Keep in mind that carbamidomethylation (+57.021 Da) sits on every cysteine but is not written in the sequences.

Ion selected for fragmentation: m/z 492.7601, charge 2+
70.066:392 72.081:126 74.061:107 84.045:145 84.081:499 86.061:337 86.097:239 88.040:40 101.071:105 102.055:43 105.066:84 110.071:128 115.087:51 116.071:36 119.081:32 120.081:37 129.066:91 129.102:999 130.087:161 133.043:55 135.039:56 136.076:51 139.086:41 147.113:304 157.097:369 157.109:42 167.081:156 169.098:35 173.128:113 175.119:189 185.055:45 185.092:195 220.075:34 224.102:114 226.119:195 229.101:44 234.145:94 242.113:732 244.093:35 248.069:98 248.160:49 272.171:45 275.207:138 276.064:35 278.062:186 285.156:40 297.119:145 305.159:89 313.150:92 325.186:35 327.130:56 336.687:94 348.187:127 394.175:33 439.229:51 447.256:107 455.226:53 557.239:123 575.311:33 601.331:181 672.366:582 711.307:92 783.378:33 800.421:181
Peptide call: [Acetyl]-AAGAPQVNSK (prob. 0.80)
Measured neutral mass: 983.506 Da
Annotation:
70.066 392 immonium P
72.081 126 immonium V
74.061 107 ?
84.045 145 immonium Q-NH3
84.081 499 immonium K-NH3
86.061 337 a1
86.097 239 ?
88.040 40 ?
101.071 105 immonium Q
102.055 43 ?
105.066 84 ?
110.071 128 ?
115.087 51 ?
116.071 36 ?
119.081 32 ?
120.081 37 ?
129.066 91 int. AG
129.102 999 y1-H2O
130.087 161 y1-NH3
133.043 55 ?
135.039 56 ?
136.076 51 ?
139.086 41 ?
147.113 304 y1
157.097 369 a2
157.109 42 ?
167.081 156 b2-H2O
169.098 35 int. AP
173.128 113 ?
175.119 189 ?
185.055 45 ?
185.092 195 b2
220.075 34 ?
224.102 114 b3-H2O
226.119 195 int. PQ
229.101 44 ?
234.145 94 y2
242.113 732 b3
244.093 35 ?
248.069 98 ?
248.160 49 ?
272.171 45 ?
275.207 138 ?
276.064 35 ?
278.062 186 ?
285.156 40 a4
297.119 145 ?
305.159 89 ?
313.150 92 b4
325.186 35 int. PQV
327.130 56 ?
336.687 94 y6 2+
348.187 127 y3
394.175 33 ?
439.229 51 int. PQVN
447.256 107 y4
455.226 53 ?
557.239 123 ?
575.311 33 y5
601.331 181 ?
672.366 582 y6
711.307 92 ?
783.378 33 ?
800.421 181 y8

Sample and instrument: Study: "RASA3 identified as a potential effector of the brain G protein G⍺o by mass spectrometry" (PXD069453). The material is from Mus musculus. Recorded for this sample: material: whole brain lysate immunoprecipitate; treatment: anti-Gαo IP, GTPγS; dose: 100 µM nucleotide; extract: gel plug in-gel tryptic digest. Digestion: trypsin. Data acquired on Q Exactive Plus.